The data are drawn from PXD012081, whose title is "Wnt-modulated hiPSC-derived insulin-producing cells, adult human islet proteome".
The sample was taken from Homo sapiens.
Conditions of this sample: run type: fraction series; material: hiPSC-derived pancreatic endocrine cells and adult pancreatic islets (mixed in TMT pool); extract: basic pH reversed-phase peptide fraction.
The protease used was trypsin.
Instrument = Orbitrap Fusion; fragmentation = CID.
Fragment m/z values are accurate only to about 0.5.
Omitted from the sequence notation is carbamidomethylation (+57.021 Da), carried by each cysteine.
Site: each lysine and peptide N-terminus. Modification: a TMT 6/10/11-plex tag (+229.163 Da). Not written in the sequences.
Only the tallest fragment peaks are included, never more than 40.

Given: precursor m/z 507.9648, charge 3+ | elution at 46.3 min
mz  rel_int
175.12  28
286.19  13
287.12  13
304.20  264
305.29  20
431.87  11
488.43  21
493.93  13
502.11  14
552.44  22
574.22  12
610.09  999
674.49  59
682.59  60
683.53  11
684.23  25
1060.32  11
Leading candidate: FKQLQDER
Reliability: 99%
Modified residues: only the fixed ones
Intensity explained: 87%
Backbone bonds with an ion: 4 of 7
Organism: Homo sapiens
Order not shown by the fragments: F1-L4
Peaks accounted for:
y1 175.12
y2 304.20
b4++ 488.43
b5++ 552.44
b6++ 610.09
b7++ 674.49